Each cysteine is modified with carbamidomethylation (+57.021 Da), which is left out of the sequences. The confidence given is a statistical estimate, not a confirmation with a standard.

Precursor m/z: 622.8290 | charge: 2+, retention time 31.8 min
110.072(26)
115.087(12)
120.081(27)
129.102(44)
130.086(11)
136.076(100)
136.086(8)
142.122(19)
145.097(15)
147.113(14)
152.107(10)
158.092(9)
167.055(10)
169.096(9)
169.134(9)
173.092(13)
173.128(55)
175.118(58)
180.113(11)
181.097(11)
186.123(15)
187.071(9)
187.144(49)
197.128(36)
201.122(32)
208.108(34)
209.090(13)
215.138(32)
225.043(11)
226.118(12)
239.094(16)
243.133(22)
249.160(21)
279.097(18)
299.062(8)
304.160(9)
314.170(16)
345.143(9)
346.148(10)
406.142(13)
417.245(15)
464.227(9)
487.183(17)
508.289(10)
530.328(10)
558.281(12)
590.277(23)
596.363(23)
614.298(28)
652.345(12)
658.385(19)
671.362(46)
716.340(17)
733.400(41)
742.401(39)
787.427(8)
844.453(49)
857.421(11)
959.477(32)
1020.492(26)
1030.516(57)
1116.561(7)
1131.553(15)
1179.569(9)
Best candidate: LTADGEQLLER
Probability: 99%
Not ruled out: none
Chemical formula: C52H89N15O20
Monoisotopic mass: 1243.6408 Da
Share of listed intensity explained: 29%
Bonds covered: 10 of 10
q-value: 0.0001
Observed mass: 1243.643 Da
Labelled peaks:
ion	m/z
y1 +R	175.118
y2 +E	304.160
y3 +L	417.245
y4 +L	530.328
y5 +Q	658.385
y6 +E	787.427
y7 +G	844.453
y8 +D	959.477
y9 +A	1030.516
y10 +T	1131.553
b2 +LT	215.138
y1-NH3	158.092
b2-H2O	197.128
a2	187.144

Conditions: Protease for the digest: trypsin. MS2 spectra: HCD, acquired on Q Exactive.